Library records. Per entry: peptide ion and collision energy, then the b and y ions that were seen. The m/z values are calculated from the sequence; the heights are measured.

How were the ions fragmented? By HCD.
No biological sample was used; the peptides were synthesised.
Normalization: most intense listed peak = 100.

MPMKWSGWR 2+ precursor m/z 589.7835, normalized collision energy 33
BEGIN PEAKS
175.12(100.0) y1
524.26(66.9) y8++
691.33(66.1) y5
819.43(39.6) y6
950.47(32.9) y7
1047.52(26.4) y8
505.25(26.2) y4
229.10(19.1) b2
360.14(11.1) b3
418.22(6.9) y3
410.22(6.7) y6++
674.32(6.0) b5
475.74(4.5) y7++
361.20(2.7) y2
END PEAKS

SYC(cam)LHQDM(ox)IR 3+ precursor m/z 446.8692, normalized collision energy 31
BEGIN PEAKS
544.75(100.0) y8++
408.20(84.6) y6++
678.32(50.1) y5
815.38(31.7) y6
626.28(23.7) y9++
550.27(20.2) y4
464.74(20.1) y7++
175.12(15.8) y1
251.10(12.2) b2
435.24(11.1) y3
928.47(5.1) y7
288.20(4.8) y2
411.13(2.4) b3
789.33(0.7) b6
END PEAKS

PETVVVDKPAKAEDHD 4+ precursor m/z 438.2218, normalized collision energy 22
BEGIN PEAKS
441.70(100.0) y8++
612.80(98.5) y11++
563.26(97.6) y10++
427.22(85.1) b4
526.29(61.4) b5
662.33(59.1) y12++
508.59(52.8) y14+++
551.61(42.0) y15+++
408.87(34.8) y11+++
505.75(33.7) y9++
539.61(33.2) b15+++
441.89(27.3) y12+++
227.10(27.1) b2
134.04(26.5) y1
293.61(25.6) y5++
586.21(22.9) y5
337.50(21.0) y9+++
328.15(19.5) b3
515.17(14.9) y4
582.83(13.6) b11++
882.40(12.9) y8
375.84(12.6) y10+++
711.86(9.6) y13++
412.57(9.2) b12+++
386.13(9.1) y3
474.91(9.1) y13+++
271.10(8.0) y2
625.36(7.8) b6
740.38(6.8) b7
740.39(6.8) b14++
493.93(5.3) b14+++
294.80(5.2) y8+++
357.66(2.5) y6++
END PEAKS

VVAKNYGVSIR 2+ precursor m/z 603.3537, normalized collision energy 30
BEGIN PEAKS
808.43(100.0) y7
1007.56(71.6) y9
504.29(71.3) y9++
468.77(42.5) y8++
694.39(34.5) y6
199.14(33.4) b2
936.53(27.3) y8
531.32(27.2) y5
553.82(26.4) y10++
175.12(10.7) y1
375.24(9.3) y3
512.32(8.0) b5
270.18(6.4) b3
675.38(2.8) b6
831.47(2.6) b8
1106.63(1.4) y10
398.28(1.4) b4
918.50(1.1) b9
288.20(1.0) y2
459.76(0.8) b9++
END PEAKS

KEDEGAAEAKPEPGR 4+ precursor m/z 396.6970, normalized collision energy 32
BEGIN PEAKS
555.29(100.0) y5
329.19(40.3) y3
559.24(16.7) b5
630.27(8.5) b6
175.12(6.5) y1
278.15(6.3) y5++
477.75(6.3) y9++
373.17(6.2) b3
342.20(5.7) y6++
377.71(5.5) y7++
502.21(5.3) b4
754.42(4.4) y7
442.24(3.6) y8++
683.38(3.4) y6
258.14(2.6) b2
232.14(2.4) y2
458.24(2.3) y4
165.10(1.3) y3++
END PEAKS

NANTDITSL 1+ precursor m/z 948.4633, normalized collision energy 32
BEGIN PEAKS
516.20(100.0) b5
186.09(79.5) b2
401.18(47.5) b4
300.13(33.6) b3
629.29(30.0) b6
320.18(14.0) y3
730.34(13.8) b7
219.13(10.8) y2
END PEAKS

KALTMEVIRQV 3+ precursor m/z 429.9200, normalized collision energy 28
BEGIN PEAKS
515.33(100.0) y4
674.35(53.4) b6
614.40(51.1) y5
402.25(39.0) y3
545.31(33.8) b5
414.27(32.6) b4
118.09(24.2) y1
743.44(18.9) y6
773.42(10.9) b7
307.70(9.1) y5++
585.84(8.3) b10++
258.17(7.6) y4++
313.22(7.0) b3
521.81(5.4) b9++
337.68(3.7) b6++
246.14(1.4) y2
273.16(1.4) b5++
200.14(1.3) b2
437.74(0.7) y7++
874.48(0.6) y7
END PEAKS

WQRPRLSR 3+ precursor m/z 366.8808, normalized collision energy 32
BEGIN PEAKS
175.12(100.0) y1
314.70(97.3) y5++
375.24(40.2) y3
262.15(25.4) y2
456.78(21.7) y7++
392.75(8.3) y6++
362.70(7.9) b5++
462.76(6.7) b7++
628.39(6.5) y5
END PEAKS

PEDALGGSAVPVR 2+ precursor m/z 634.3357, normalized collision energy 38
BEGIN PEAKS
742.42(100.0) y8
342.13(74.0) b3
413.17(37.1) b4
855.50(35.3) y9
175.12(30.7) y1
227.10(30.2) b2
1041.57(29.9) y11
371.24(28.7) y3
926.54(21.9) y10
685.40(17.4) y7
1170.61(14.5) y12
541.35(6.1) y5
628.38(5.7) y6
470.31(3.9) y4
526.25(3.2) b5
274.19(1.8) y2
END PEAKS

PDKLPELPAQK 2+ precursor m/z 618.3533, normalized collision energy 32
BEGIN PEAKS
782.44(100.0) y7
454.27(54.3) b4
443.26(44.6) y4
341.18(25.9) b3
895.52(14.5) y8
556.35(12.0) y5
213.09(9.2) b2
793.45(5.1) b7
1023.62(4.1) y9
512.31(4.0) y9++
147.11(3.5) y1
275.17(3.5) y2
391.72(3.4) y7++
1138.65(2.8) y10
685.39(2.5) y6
680.36(2.2) b6
346.21(2.2) y3
961.54(2.0) b9
569.83(1.5) y10++
1089.59(1.2) b10
448.27(0.6) y8++
445.75(0.5) b8++
551.32(0.4) b5
481.27(0.3) b9++
545.30(0.3) b10++
END PEAKS

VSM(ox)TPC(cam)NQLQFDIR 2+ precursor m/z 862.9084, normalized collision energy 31
BEGIN PEAKS
1290.63(100.0) y10
288.20(64.0) y2
645.82(51.9) y10++
678.36(28.3) y5
550.30(20.6) y4
791.44(20.0) y6
1033.54(15.9) y8
435.19(15.5) b4
175.12(15.1) y1
403.23(14.5) y3
1391.67(12.6) y11
334.14(12.3) b3
919.50(11.7) y7
1193.57(11.3) y9
696.34(9.9) y11++
813.37(3.4) y13++
934.38(1.6) b8
532.24(1.3) b5
769.86(1.3) y12++
187.11(1.2) b2
END PEAKS

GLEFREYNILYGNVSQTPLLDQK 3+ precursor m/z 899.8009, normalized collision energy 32
BEGIN PEAKS
713.42(100.0) y6
1029.56(89.4) y9
1122.56(66.6) b9
1235.64(60.8) b10
1009.47(52.9) b8
814.47(38.3) y7
390.20(36.1) y3
275.17(23.3) y2
503.28(21.3) y4
561.78(20.7) b9++
1299.69(18.9) y12
1398.71(18.8) b11
834.92(15.2) b14++
505.24(12.9) b8++
1128.63(11.6) y10
1462.75(11.3) y13
1455.73(10.9) b12
942.53(10.0) y8
1569.77(9.8) b13
895.43(9.2) b7
618.32(7.2) b10++
1242.67(7.1) y11
147.11(6.8) y1
448.22(6.0) b7++
732.37(5.2) b6
171.11(5.0) b2
785.39(4.4) b13++
603.32(4.3) b5
728.37(3.8) b12++
650.35(3.5) y12++
616.37(2.8) y5
300.16(2.7) b3
1668.84(2.6) b14
1041.52(2.0) b18++
357.21(2.0) y6++
699.86(1.9) b11++
447.22(1.6) b4
END PEAKS

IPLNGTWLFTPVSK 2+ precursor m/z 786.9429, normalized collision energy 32
BEGIN PEAKS
430.27(100.0) y4
211.14(52.4) b2
234.14(43.8) y2
1249.66(43.5) y11
730.40(42.3) y13++
531.31(32.1) y5
678.38(29.1) y6
977.55(28.2) y8
791.47(25.4) y7
1135.61(24.6) y10
1362.74(20.5) y12
147.11(17.4) y1
1078.59(11.6) y9
782.42(11.3) b7
895.50(7.3) b8
324.23(6.4) b3
438.27(5.5) b4
1459.79(5.4) y13
333.21(4.7) y3
1143.62(3.8) b10
495.29(3.0) b5
1042.57(2.8) b9
681.87(1.7) y12++
END PEAKS